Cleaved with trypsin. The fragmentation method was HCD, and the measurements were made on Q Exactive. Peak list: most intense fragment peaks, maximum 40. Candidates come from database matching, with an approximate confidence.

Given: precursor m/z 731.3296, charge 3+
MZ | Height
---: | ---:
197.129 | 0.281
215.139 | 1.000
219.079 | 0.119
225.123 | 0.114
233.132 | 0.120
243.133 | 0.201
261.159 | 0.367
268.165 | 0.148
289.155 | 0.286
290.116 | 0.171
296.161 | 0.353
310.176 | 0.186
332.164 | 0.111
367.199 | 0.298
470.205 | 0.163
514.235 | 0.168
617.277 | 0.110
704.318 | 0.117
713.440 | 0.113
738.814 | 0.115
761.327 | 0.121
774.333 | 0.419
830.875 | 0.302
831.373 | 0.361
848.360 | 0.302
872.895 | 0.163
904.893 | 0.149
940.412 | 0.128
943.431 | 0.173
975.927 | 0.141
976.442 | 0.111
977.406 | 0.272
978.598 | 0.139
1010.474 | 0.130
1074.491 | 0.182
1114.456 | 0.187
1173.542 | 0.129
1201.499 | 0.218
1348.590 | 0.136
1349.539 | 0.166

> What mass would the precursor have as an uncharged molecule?
In daltons, 2190.967, from (m/z − 1.00728) × 3.

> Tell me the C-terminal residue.
The residue is lysine (K).

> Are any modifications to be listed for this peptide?
Yep: oxidation on M5 and carbamidomethylation on C17.

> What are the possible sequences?
1) EIAAM[Oxidation]LAQFSHESGSFC[Carbamidomethyl]YK, confident

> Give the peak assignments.
215.139 a(2) | 219.079 internal-AM[Oxidation] | 225.123 b(2)-H2O | 243.133 b(2) | 290.116 internal-AAM[Oxidation] | 296.161 b(3)-H2O | 310.176 y(2) | 332.164 internal-AM[Oxidation]L | 367.199 b(4)-H2O | 470.205 y(3) | 514.235 b(5)-H2O | 617.277 y(4) | 704.318 y(5) | 738.814 y(12)^2+ | 761.327 y(6) | 774.333 y(13)^2+ | 830.875 y(14)^2+ | 831.373 y(14)^2+ M+1 | 848.360 y(7) | 977.406 y(8) | 1114.456 y(9) | 1201.499 y(10)

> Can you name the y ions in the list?
y2, y3, y4, y5, y6, y7, y8, y9, y10, y12, y13 and y14.

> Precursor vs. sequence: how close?
Theory gives m/z 731.3311; the error is then -2.0 ppm.

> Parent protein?
Endochitinase At2g43610 (At2g43610, O22842, Arabidopsis thaliana), residues 137 to 155; number of other genes with the same peptide: 4.

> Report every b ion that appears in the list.
b2.